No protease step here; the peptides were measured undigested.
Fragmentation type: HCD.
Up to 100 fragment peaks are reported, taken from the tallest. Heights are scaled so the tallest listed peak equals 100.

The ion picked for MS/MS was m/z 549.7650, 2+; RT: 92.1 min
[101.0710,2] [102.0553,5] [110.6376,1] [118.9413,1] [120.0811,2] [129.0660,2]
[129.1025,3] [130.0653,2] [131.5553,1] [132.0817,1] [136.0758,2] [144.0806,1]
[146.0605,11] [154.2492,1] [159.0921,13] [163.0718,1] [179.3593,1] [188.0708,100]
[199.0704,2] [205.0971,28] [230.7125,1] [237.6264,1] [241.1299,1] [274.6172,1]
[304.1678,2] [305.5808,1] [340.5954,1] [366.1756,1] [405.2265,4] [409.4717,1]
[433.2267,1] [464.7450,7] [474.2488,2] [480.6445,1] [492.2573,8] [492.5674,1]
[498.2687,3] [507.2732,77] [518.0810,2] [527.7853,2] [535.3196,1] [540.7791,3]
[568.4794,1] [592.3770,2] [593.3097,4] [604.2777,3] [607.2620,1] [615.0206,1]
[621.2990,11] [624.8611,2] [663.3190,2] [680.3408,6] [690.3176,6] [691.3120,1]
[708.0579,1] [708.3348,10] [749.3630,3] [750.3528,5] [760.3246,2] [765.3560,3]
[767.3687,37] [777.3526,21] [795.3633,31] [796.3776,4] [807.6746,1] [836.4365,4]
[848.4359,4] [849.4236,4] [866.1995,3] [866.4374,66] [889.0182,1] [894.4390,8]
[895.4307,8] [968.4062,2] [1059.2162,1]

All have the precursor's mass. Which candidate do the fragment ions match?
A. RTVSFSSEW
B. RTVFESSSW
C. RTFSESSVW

Answer: C
Counting the matched b and y ions gives 2 for A, 2 for B and 9 for C.

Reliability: firm, 99%
Interpreted peaks:
- 866.4374: a8
- 767.3687: a7
- 795.3633: b7
- 205.0971: y1
- 777.3526: b7-18
- 159.0921: imm(W)
- 621.2990: b5
- 708.3348: b6
- 894.4390: b8
- 492.2573: b4
- 680.3408: a6
- 690.3176: b6-18
- 102.0553: imm(E)
- 593.3097: a5
- 405.2265: b3
- 604.2777: b5-17
- 474.2488: b4-18
- 120.0811: imm(F)
- 304.1678: y2
- 607.2620: y5
- 691.3120: b6-17
- 241.1299: b2-17
- 237.6264: b4-18^2